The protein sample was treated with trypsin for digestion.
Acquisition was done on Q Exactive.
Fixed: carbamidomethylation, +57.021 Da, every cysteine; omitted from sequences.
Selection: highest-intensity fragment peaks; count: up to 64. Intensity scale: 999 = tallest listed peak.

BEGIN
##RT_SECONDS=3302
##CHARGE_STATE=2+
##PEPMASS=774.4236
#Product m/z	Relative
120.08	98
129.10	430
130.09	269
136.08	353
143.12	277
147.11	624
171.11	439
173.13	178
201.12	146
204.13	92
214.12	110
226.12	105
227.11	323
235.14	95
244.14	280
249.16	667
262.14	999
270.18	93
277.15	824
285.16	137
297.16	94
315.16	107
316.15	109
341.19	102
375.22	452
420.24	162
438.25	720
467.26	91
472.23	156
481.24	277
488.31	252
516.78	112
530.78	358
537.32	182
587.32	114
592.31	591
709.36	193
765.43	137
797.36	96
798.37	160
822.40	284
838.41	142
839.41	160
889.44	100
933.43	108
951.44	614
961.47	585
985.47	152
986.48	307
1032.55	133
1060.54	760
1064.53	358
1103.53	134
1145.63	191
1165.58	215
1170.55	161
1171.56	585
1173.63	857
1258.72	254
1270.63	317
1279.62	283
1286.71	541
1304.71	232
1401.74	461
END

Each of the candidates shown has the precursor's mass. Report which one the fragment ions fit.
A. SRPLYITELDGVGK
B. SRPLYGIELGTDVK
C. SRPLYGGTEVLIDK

Candidate C.

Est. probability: 0.99
Fragment ions: 262.14 = y2, 1173.63 = b11, 277.15 = int LY, 1060.54 = b10, 249.16 = int LY-28, 147.11 = y1, 961.47 = b9, 1286.71 = b12, 1401.74 = b13, 375.22 = y3, 129.10 = y1-18, 530.78 = b10^2, 136.08 = Y immonium, 227.11 = b2-17, 244.14 = b2, 481.24 = b9^2, 130.09 = y1-17, 1258.72 = a12, 488.31 = y4, 1304.71 = y12, 1145.63 = a11, 472.23 = b9-18^2, 765.43 = precursor-18^2, 1032.55 = a10, 587.32 = b11^2, 341.19 = b3